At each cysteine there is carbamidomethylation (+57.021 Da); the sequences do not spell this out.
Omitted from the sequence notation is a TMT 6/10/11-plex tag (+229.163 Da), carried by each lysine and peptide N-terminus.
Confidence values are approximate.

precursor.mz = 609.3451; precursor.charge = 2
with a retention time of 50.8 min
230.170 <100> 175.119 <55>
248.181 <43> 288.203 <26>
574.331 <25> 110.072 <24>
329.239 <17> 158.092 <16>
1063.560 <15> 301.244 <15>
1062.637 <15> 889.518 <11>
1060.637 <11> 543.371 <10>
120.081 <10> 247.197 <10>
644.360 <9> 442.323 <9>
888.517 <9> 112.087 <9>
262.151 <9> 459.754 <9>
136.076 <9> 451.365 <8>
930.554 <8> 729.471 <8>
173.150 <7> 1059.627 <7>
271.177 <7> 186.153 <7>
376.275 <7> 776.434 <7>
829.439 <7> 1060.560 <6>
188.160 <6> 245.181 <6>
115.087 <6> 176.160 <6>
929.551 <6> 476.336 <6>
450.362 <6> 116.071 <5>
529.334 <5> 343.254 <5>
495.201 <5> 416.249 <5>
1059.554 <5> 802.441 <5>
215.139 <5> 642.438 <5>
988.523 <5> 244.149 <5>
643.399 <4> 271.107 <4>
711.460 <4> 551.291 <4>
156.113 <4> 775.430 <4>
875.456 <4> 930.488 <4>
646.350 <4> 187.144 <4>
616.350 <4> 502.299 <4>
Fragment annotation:
175.119,y_1
288.203,y_2
574.331,y_5
802.441,y_7
416.249,b_1
529.334,b_2
644.360,b_3
829.439,b_5
930.488,b_6
158.092,y_1-NH3
271.177,y_2-NH3
112.087,R-NH3 immonium
230.170,cleaved tag
Rank 1: WLDGQTIR
Confidence in the match: confident, 99%
Other candidates: nothing close
Modified residues: only the fixed ones; Chemical formula: C52[13C]4H89N14[15N]O15; Error: -0.9 ppm; Share of listed intensity explained: 40%; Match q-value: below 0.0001
Apparently also in the isolation window: VITVSAELR/2 at m/z 608.88, with b_2 442.323, b_3 543.371, b_4 642.438, b_5 729.471, y_7 775.430, y_8 888.517, b_7 929.551

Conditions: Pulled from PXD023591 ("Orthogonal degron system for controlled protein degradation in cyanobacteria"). The sample material stems from Synechococcus elongatus PCC 7942 = FACHB-805. The sample was digested using trypsin.